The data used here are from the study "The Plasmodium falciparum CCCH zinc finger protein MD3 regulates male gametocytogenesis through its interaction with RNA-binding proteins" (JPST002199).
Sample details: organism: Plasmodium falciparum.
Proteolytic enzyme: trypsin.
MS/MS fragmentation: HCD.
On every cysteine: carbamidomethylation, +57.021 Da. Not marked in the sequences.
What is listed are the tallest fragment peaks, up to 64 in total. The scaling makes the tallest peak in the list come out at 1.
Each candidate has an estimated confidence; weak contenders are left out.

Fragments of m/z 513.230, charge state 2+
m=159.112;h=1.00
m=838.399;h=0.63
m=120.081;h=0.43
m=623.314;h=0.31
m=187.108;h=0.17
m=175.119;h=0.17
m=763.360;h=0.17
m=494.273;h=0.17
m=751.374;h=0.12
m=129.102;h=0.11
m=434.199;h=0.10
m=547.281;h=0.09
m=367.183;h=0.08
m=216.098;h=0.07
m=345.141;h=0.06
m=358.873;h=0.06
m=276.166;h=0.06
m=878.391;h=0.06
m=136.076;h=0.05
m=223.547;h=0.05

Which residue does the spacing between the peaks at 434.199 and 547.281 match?
A gap of 113.082 fits leucine or isoleucine (L/I), residue mass 113.084.

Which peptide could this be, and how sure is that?
#1 FDSELSGDR | 99%

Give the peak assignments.
120.081 = immonium F, 175.119 = y1, 434.199 = y4, 547.281 = y5, 763.360 = y7, 878.391 = y8